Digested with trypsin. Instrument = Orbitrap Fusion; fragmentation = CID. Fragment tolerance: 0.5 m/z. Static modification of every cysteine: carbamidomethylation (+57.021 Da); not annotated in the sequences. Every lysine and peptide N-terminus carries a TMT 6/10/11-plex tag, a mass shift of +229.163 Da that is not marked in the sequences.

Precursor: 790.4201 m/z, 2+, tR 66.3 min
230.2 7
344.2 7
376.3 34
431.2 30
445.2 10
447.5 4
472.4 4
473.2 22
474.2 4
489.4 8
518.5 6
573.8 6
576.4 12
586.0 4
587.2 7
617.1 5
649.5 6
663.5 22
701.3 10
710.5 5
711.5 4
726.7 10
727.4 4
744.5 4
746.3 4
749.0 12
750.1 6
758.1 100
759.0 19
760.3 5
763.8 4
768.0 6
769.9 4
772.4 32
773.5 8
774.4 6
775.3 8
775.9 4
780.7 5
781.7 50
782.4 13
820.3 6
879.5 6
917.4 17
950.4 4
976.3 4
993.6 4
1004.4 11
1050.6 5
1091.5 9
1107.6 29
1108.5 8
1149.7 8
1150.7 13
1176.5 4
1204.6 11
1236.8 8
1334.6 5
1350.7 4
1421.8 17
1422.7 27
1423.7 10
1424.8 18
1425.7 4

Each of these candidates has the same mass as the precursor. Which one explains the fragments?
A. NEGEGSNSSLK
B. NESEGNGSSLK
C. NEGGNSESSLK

C fits best. A count of matched b and y ions gives 13 for A, 13 for B and 17 for C.

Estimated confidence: 99%
Ions assigned:
344.2 → b1+
376.3 → y1+
431.2 → y6-H2O++
445.2 → a2+
473.2 → b2+
474.2 → b2+ iso1
489.4 → y2+
576.4 → y3+
587.2 → b4+
663.5 → y4+
701.3 → b5+
760.3 → a6+
781.7 → p-H2O++
879.5 → y6+
917.4 → b7+
993.6 → y7+
1004.4 → b8+
1050.6 → y8+
1091.5 → b9+
1107.6 → y9+
1108.5 → y9+ iso1
1176.5 → a10+
1204.6 → b10+
1236.8 → y10+